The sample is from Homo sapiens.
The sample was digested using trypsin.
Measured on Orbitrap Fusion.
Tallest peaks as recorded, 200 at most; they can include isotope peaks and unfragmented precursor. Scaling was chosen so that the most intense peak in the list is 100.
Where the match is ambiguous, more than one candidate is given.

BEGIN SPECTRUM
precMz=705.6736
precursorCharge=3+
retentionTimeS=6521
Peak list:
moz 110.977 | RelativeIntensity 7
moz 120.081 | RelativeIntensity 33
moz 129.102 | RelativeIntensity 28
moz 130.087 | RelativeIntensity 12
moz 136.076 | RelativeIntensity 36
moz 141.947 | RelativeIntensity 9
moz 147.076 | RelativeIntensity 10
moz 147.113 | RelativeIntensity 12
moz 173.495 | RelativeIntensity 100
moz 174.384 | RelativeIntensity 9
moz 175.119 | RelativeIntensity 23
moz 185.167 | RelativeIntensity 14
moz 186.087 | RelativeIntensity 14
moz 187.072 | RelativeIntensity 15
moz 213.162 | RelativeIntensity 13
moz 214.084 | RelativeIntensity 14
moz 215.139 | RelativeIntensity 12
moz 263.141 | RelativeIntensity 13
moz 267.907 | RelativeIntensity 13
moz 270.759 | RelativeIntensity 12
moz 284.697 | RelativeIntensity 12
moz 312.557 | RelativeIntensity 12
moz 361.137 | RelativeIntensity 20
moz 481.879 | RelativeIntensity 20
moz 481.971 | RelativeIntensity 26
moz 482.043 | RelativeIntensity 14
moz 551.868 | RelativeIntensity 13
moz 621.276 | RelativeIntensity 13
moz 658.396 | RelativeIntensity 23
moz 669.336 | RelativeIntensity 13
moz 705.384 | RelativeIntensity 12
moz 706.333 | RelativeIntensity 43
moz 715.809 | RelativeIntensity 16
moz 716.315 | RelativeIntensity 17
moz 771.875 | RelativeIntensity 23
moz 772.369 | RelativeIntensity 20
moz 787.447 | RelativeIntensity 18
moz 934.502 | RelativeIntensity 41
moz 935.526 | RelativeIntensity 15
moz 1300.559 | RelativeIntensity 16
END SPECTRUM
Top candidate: SSGEIVYC[+58.0055]GQVFEK[+58.0055]SPLR
P(correct): 35%
Measured neutral mass: 2113.999 Da
Marked peaks: 175.12 (y1), 658.40 (y5), 787.45 (y6), 934.50 (y7), 771.88 (y12^2), 361.14 (b4), 214.08 (b3-18), 147.08 (a2), 120.08 (immonium F), 136.08 (immonium Y)